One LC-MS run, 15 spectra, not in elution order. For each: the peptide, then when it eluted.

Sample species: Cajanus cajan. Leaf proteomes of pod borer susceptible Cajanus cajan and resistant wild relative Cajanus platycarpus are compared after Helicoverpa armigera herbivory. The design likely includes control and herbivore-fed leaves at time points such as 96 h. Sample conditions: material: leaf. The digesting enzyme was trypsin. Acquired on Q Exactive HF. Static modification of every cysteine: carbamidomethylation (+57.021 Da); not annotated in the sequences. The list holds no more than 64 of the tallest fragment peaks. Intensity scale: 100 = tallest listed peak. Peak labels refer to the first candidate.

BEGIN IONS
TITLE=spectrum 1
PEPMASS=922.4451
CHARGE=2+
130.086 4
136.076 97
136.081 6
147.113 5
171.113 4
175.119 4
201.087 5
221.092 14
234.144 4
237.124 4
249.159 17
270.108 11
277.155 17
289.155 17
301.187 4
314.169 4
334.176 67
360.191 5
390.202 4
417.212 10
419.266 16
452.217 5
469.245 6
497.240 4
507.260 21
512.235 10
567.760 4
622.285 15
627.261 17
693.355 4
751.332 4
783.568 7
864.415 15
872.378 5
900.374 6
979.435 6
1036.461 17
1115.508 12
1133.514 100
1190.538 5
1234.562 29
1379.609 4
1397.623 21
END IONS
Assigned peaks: y1 +K = 147.11 | y2 +S = 234.14 | y4 +CL = 507.26 | y5 +D = 622.29 | y6 +E = 751.33 | y7 +L = 864.42 | y8 +D = 979.44 | y9 +G = 1036.46 | y10 +P = 1133.51 | y11 +T = 1234.56 | y12 +Y = 1397.62 | b2 +IG = 171.11 | b3 +Y = 334.18 | y1-NH3 = 130.09 | y10-H2O = 1115.51 | y12-H2O = 1379.61 | b6-H2O = 693.36 | internal GY = 221.09 | internal YL-CO = 249.16 | internal PGD = 270.11 | internal YL = 277.16 | internal GYLY = 497.24 | internal PGDLE = 512.24 | internal PGDLED = 627.26 | Y immonium = 136.08
Best match: IGYLYTPGDLEDCLSK [almost certain]
Recorded at 87.6 min

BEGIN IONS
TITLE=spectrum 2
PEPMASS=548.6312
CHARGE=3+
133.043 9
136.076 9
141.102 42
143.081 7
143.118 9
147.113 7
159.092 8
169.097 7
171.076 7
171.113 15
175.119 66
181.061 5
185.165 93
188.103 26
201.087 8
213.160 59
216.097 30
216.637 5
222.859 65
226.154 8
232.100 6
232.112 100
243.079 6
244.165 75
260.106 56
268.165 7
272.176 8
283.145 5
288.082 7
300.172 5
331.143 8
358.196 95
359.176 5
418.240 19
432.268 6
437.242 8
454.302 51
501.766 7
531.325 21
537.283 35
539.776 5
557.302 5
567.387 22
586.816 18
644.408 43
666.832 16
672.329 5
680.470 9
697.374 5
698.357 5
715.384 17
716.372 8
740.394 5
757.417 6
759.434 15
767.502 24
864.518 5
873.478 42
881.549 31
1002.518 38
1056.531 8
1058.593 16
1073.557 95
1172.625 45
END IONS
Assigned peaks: y1 +R = 175.12 | y3 +KD = 418.24 | y4 +L = 531.33 | y5 +L = 644.41 | y6 +D = 759.43 | y7 +N = 873.48 | y7^2 = 437.24 | y8 +E = 1002.52 | y8^2 = 501.77 | y9 +A = 1073.56 | y9^2 = 537.28 | y10 +V = 1172.63 | y10^2 = 586.82 | y11^2 +C = 666.83 | y12^2 +V = 716.37 | b2 +VL = 213.16 | y9-NH3 = 1056.53 | a2 = 185.17 | internal VA-CO = 143.12 | internal VA = 171.11 | internal AE = 201.09 | internal VC-CO = 232.11 | internal VC = 260.11 | internal CVA = 331.14 | internal VCV = 359.18 | C(cam) immonium = 133.04
Best match: VLVCVAENDLLKDR [almost certain]
Apparently also in the isolation window: NTNSLLPLPK (2+), giving y1 = 147.11 | b2 = 216.10 | y2 = 244.17 | y4 = 454.30 | y5 = 567.39 | y6 = 680.47 | b7 = 740.39 | y7 = 767.50 | y8 = 881.55
Recorded at 70.7 min

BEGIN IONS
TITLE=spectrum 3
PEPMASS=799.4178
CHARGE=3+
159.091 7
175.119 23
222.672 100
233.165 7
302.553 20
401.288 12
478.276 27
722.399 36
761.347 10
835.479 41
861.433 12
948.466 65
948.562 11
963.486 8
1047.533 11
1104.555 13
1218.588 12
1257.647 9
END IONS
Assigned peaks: y1 +R = 175.12 | y3 +LI = 401.29 | y7 = 861.43 | y8 +S = 948.47 | y9 +V = 1047.53 | y10 +G = 1104.56 | y11 +N = 1218.59 | b4 = 478.28 | b6 +PF = 722.40 | b7 +I = 835.48 | b8 +I = 948.56
Best match: HLNIPFIITENGVSDETDLIR [almost certain]
Recorded at 101.1 min

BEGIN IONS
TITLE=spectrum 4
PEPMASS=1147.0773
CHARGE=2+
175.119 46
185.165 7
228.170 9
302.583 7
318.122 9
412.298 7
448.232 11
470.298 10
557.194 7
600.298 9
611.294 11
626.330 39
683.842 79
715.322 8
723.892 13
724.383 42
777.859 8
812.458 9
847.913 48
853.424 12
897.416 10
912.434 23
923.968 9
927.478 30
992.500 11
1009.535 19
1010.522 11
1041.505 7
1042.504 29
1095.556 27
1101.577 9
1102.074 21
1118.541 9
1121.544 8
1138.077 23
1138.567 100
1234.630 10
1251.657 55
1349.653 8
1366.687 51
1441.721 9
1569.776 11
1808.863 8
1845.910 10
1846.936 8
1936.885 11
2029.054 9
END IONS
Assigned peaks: y1 +R = 175.12 | y3 +IC = 448.23 | y4 +Y = 611.29 | y5 +L = 724.38 | y6 +E = 853.42 | y7 +R = 1009.54 | y8 +E = 1138.57 | y9 +I = 1251.66 | y9^2 = 626.33 | y10 +D = 1366.69 | y10^2 = 683.84 | y13^2 +NVD = 847.91 | y14^2 +E = 912.43 | b4 = 470.30 | b7 +ENV = 812.46 | b8 +D = 927.48 | b9 +D = 1042.50 | b13 = 1569.78 | b15 +LY = 1845.91 | y2-NH3 = 318.12 | y7-NH3 = 992.50 | y8-NH3 = 1121.54 | y9-NH3 = 1234.63 | y10-NH3 = 1349.65 | a2 = 185.17 | p-H2O^2 = 1138.08 | internal VK = 228.17
Best match: IVKEENVDDIERELYICR [almost certain]
Recorded at 75.1 min

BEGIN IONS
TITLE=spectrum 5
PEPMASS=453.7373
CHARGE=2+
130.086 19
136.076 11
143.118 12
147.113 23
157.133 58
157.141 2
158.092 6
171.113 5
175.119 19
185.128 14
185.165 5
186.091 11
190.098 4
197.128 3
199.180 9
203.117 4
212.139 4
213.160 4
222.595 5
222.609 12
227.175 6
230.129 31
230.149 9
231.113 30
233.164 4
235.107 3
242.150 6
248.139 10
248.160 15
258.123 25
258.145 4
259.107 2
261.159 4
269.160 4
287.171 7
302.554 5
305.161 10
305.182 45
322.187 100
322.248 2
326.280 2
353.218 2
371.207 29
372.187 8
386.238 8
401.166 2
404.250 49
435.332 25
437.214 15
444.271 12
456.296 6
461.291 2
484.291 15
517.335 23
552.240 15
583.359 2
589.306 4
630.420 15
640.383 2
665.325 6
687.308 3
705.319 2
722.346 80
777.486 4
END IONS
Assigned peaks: y1 +R = 175.12 | y2 +F = 322.19 | y3 +D = 437.21 | y4 +D = 552.24 | y5 +I = 665.33 | y6 +G = 722.35 | b2 +AL = 185.13 | b3 +G = 242.15 | y1-NH3 = 158.09 | y2-NH3 = 305.16 | y6-NH3 = 705.32 | a2 = 157.13 | internal GIDD = 401.17
Best match: ALGIDDFR [almost certain]
Recorded at 64.9 min

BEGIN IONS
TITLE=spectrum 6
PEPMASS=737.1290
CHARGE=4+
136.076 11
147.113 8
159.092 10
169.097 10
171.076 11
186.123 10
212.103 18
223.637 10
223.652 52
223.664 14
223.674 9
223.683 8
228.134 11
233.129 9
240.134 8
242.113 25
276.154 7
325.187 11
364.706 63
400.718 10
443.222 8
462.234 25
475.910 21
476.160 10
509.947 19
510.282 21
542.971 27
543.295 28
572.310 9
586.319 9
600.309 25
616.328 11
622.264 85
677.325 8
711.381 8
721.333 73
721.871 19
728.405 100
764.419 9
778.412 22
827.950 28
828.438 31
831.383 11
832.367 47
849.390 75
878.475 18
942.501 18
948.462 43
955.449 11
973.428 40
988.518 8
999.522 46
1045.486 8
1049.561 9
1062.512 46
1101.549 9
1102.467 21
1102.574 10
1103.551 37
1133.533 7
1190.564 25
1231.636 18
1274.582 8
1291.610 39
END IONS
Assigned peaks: y1 +K = 147.11 | y2 +E = 276.15 | y3 +W = 462.23 | y4 +C = 622.26 | y5 +V = 721.33 | y6 +Q = 849.39 | y7 +V = 948.46 | y8 +N = 1062.51 | y9 +A = 1133.53 | y10 +G = 1190.56 | y11 +T = 1291.61 | b4 = 543.30 | b5 +G = 600.31 | b6 +K = 728.41 | b6^2 = 364.71 | b8 +PY = 988.52 | b9 +D = 1103.55 | b10 +K = 1231.64 | b10^2 = 616.33 | b12^2 +PN = 721.87 | b13^2 +I = 778.41 | b14^2 +V = 827.95 | b15^2 +T = 878.48 | b17^2 +GA = 942.50 | b18^2 +N = 999.52 | y6-H2O = 831.38 | y6-NH3 = 832.37 | y8-NH3 = 1045.49 | y11-NH3 = 1274.58 | b6-NH3 = 711.38 | internal GK = 186.12 | internal PN = 212.10 | internal NI = 228.13 | internal PNI = 325.19 | internal CWE = 476.16 | Y immonium = 136.08 | W immonium = 159.09
Best match: RKEEGKPYDKPNIVTGANVQVCWEK [almost certain]
Recorded at 56.8 min

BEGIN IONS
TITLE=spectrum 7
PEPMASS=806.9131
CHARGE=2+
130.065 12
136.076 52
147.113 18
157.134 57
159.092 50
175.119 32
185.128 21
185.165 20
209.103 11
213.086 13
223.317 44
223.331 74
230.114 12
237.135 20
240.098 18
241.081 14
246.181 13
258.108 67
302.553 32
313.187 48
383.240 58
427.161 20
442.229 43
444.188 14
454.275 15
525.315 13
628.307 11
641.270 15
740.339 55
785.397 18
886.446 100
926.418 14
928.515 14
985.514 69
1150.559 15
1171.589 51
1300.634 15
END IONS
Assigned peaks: y1 +K = 147.11 | y2 +V = 246.18 | y3 +H = 383.24 | y4 +A = 454.28 | y5 +A = 525.32 | y7 +EM = 785.40 | y8 +T = 886.45 | y9 +V = 985.51 | y10 +W = 1171.59 | y11 +E = 1300.63 | b2 +AI = 185.13 | b3 +Q = 313.19 | b4 +E = 442.23 | b5 +W = 628.31 | a2 = 157.13 | internal AH = 209.10 | internal QE-CO = 230.11 | internal HV = 237.14 | internal QE-H2O = 240.10 | internal QE = 258.11 | internal QEW = 444.19 | W immonium = 159.09
Best match: AIQEWVTEMAAHVK [almost certain]
Recorded at 87.8 min

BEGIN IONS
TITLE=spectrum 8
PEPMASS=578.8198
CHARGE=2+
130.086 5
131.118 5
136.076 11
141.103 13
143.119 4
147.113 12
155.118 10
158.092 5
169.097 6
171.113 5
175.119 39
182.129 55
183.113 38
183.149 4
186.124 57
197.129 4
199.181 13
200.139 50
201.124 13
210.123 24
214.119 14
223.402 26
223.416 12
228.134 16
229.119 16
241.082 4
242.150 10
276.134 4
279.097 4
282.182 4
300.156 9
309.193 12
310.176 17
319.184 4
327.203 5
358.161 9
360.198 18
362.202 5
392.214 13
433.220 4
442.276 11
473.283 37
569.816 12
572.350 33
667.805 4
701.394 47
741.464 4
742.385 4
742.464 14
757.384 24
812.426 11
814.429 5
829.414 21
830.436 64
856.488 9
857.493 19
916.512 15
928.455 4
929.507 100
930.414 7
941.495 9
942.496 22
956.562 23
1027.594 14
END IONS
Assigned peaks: y1 +R = 175.12 | y3 +AN = 360.20 | y4 +L = 473.28 | y5 +V = 572.35 | y6 +E = 701.39 | y7 +E = 830.44 | y8 +V = 929.51 | b2 +QV = 228.13 | b3 +V = 327.20 | y1-NH3 = 158.09 | y7-H2O = 812.43 | b2-H2O = 210.12 | b3-H2O = 309.19 | b3-NH3 = 310.18 | a2 = 200.14 | p-H2O^2 = 569.82 | internal VE-CO = 201.12 | internal VE = 229.12 | internal VEE = 358.16
Best match: QVVEEVLANR [almost certain]
Recorded at 55.0 min

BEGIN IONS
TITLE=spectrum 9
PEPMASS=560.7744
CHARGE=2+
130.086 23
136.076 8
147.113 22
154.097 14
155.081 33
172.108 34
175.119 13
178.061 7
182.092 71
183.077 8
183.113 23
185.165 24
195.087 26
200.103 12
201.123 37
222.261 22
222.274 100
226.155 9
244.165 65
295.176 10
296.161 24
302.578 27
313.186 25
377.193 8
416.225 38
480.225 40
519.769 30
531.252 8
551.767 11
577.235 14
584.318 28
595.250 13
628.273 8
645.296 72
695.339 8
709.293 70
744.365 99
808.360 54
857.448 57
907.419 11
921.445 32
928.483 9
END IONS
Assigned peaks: y1 +R = 175.12 | y4 +AM(ox)S = 480.23 | y5 +D = 595.25 | y6 +N = 709.29 | y7 +V = 808.36 | y8 +I = 921.45 | b2 +QA = 200.10 | b3 +I = 313.19 | y4-CH4SO = 416.23 | y5-CH4SO = 531.25 | y5-H2O = 577.24 | y6-CH4SO = 645.30 | y7-CH4SO = 744.37 | y8-CH4SO = 857.45 | y9-CH4SO = 928.48 | b2-H2O = 182.09 | b2-NH3 = 183.08 | b3-H2O = 295.18 | b3-NH3 = 296.16 | b7-NH3 = 695.34 | a2 = 172.11 | p-H2O^2 = 551.77
Best match: QAIVNDAM(ox)SR [almost certain]
Recorded at 28.4 min

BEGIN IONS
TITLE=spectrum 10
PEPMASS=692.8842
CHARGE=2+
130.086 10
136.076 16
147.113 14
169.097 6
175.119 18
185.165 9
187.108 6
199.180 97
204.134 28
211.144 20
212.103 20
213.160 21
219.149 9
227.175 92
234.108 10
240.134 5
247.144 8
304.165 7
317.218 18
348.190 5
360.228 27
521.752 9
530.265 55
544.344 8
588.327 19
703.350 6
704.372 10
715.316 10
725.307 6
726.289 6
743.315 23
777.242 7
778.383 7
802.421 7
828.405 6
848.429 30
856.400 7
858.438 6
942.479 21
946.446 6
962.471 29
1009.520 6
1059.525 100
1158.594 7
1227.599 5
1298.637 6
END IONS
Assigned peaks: y1 +K = 147.11 | y2 +G = 204.13 | y3 +I = 317.22 | y6 +GGI = 544.34 | y7 +C = 704.37 | y9 +GS = 848.43 | y10 +N = 962.47 | y11 +P = 1059.53 | y11^2 = 530.27 | y12 +V = 1158.59 | b2 +LI = 227.18 | y1-NH3 = 130.09 | y2-NH3 = 187.11 | y11-NH3^2 = 521.75 | a2 = 199.18 | internal IV-CO = 185.17 | internal PN = 212.10 | internal IV = 213.16
Best match: LIVPNGSCGGIIGK [almost certain]
Recorded at 66.0 min

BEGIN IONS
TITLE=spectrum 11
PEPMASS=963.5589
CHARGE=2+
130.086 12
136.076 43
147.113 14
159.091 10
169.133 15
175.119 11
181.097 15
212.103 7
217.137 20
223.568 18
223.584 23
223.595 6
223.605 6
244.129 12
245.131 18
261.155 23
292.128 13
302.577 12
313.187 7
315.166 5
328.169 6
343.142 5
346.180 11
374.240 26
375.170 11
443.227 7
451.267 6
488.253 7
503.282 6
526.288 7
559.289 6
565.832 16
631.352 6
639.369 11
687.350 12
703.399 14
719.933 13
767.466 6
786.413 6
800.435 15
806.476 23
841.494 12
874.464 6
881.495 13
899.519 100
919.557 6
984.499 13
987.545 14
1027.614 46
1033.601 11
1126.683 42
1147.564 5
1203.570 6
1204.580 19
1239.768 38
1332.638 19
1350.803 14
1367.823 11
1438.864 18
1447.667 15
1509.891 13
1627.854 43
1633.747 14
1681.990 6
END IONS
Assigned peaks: y1 +K = 147.11 | y3 +GG = 261.16 | y4 +L = 374.24 | y5 +E = 503.28 | y7 +SL = 703.40 | y11 = 1126.68 | y12 +L = 1239.77 | y13 +Q = 1367.82 | y14 +A = 1438.86 | y14^2 = 719.93 | y15 +A = 1509.89 | y17 +TA = 1681.99 | y17^2 = 841.49 | b2 +IM = 245.13 | b3 +T = 346.18 | b5 +AA = 488.25 | b6 +A = 559.29 | b7 +Q = 687.35 | b8 +L = 800.44 | y1-NH3 = 130.09 | y3-NH3 = 244.13 | y13-NH3 = 1350.80 | b3-H2O = 328.17 | b9-H2O = 881.50 | a2 = 217.14 | internal AQL = 313.19 | internal TAAA = 315.17 | internal MTAA = 375.17 | internal PVSLE = 526.29 | internal PVSLEL = 639.37
Best match: IMTAAAQLVKPVSLELGGK [almost certain]
Recorded at 83.5 min

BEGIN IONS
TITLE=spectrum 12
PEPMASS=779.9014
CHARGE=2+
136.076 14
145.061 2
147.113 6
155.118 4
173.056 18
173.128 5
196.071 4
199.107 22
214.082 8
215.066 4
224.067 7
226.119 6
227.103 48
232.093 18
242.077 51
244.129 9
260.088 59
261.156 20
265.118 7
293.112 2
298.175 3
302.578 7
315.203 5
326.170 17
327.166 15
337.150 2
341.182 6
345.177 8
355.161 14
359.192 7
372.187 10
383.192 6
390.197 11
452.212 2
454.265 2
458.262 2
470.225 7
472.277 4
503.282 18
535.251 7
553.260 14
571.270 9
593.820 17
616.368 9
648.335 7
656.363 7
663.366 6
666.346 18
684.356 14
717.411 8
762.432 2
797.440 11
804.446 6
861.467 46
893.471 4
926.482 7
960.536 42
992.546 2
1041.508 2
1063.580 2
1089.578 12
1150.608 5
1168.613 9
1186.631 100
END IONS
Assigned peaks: y1 +K = 147.11 | y2 +N = 261.16 | y3 +E = 390.20 | y4 +I = 503.28 | y5 +I = 616.37 | y6 +T = 717.41 | y7 +S = 804.45 | y8 +G = 861.47 | y9 +V = 960.54 | y10 +E = 1089.58 | y11 +P = 1186.63 | y11^2 = 593.82 | b2 +DG = 173.06 | b3 +S = 260.09 | b5 +IP = 470.23 | y2-NH3 = 244.13 | y3-H2O = 372.19 | y11-H2O = 1168.61 | b3-H2O = 242.08 | b4-H2O = 355.16 | b5-H2O = 452.21 | a2 = 145.06 | a3 = 232.09 | internal PE-CO = 199.11 | internal PE = 227.10 | internal SIP = 298.18 | internal PEV = 326.17 | internal VGST = 345.18 | internal GSTI = 359.19 | internal PEVG = 383.19 | internal PEVGST = 571.27
Best match: DGSIPEVGSTIIENK [almost certain]
Recorded at 69.3 min

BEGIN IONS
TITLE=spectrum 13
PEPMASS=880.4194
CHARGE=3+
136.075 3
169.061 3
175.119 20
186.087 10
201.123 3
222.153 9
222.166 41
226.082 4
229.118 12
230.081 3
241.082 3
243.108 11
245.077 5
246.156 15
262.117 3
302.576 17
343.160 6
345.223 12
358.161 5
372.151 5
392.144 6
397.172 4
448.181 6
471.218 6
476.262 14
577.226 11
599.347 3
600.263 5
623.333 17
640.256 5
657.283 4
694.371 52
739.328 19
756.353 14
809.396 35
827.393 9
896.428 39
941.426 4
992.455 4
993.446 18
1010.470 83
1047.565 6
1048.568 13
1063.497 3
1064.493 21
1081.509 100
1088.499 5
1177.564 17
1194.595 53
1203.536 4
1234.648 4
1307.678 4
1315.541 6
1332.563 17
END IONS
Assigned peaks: y1 +R = 175.12 | y2 +A = 246.16 | y3 +V = 345.22 | y4 +M = 476.26 | y5 +F = 623.33 | y6 +A = 694.37 | y7 +D = 809.40 | y8 +S = 896.43 | y9 +N = 1010.47 | y10 +A = 1081.51 | y11 +L = 1194.60 | y12 +I = 1307.68 | b2 +VE = 229.12 | b3 +N = 343.16 | b4 +Q = 471.22 | b5 +E = 600.26 | b6 +G = 657.28 | b7 +V = 756.35 | b8 +A = 827.39 | b9 +N = 941.43 | b10 +F = 1088.50 | b11 +D = 1203.54 | b12 +E = 1332.56 | y9-H2O = 992.46 | y9-NH3 = 993.45 | y10-H2O = 1063.50 | y10-NH3 = 1064.49 | y11-NH3 = 1177.56 | b6-NH3 = 640.26 | b7-NH3 = 739.33 | b12-NH3 = 1315.54 | a2 = 201.12 | internal AN = 186.09 | internal NQ = 243.11 | internal DE = 245.08 | internal NF = 262.12 | internal DEI = 358.16 | internal ENQ = 372.15 | internal FDE = 392.14 | internal ANFD = 448.18
Best match: VENQEGVANFDEILANSDAFMVAR [almost certain]
Recorded at 111.0 min

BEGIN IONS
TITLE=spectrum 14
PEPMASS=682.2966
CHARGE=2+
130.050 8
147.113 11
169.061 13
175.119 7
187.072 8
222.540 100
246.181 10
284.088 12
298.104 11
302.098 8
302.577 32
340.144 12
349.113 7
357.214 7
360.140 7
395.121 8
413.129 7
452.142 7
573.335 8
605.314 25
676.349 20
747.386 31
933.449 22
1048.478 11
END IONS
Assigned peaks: y1 +K = 147.11 | y2 +V = 246.18 | y5 +TEE = 605.31 | y6 +A = 676.35 | y7 +A = 747.39 | y9 +GE = 933.45 | y10 +D = 1048.48 | b2 +EG = 187.07 | y3-H2O = 357.21 | b2-H2O = 169.06 | b3-H2O = 298.10 | b4-H2O = 413.13 | internal GED-H2O = 284.09 | internal GED = 302.10 | internal TEE = 360.14
Best match: EGEDGEAATEEVK [almost certain]
Recorded at 27.9 min

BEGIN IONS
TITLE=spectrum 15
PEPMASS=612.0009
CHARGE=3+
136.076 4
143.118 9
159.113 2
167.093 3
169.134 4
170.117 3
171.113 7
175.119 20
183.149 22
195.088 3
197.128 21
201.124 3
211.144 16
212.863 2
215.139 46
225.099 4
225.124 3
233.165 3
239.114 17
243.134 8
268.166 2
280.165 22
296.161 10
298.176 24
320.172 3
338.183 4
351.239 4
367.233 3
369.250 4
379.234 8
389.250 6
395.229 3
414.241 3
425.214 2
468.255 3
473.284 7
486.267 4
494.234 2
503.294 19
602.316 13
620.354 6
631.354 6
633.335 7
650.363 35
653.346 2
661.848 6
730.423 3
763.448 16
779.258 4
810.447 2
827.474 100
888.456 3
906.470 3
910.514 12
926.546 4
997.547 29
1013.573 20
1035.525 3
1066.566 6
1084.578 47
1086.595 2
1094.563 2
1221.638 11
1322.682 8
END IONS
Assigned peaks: y1 +R = 175.12 | y3 +TL = 389.25 | y4 +N = 503.29 | y5 +F = 650.36 | y6 +L = 763.45 | y7 +F = 910.51 | y8 +S = 997.55 | y9 +S = 1084.58 | y10 +H = 1221.64 | y11 +T = 1322.68 | y11^2 = 661.85 | b2 +EI = 243.13 | y4-NH3 = 486.27 | y5-NH3 = 633.34 | y9-H2O = 1066.57 | y10-H2O^2 = 602.32 | b2-H2O = 225.12 | b3-H2O = 296.16 | b4-H2O = 395.23 | b9-H2O = 906.47 | a2 = 215.14 | internal AV-CO = 143.12 | internal AV = 171.11 | internal VT = 201.12 | internal HS = 225.10 | internal TH = 239.11 | internal VTH-H2O = 320.17 | internal VTH = 338.18 | internal VTHS = 425.21
Best match: EIAVVTHSSFLFNTLR [almost certain]
Recorded at 89.8 min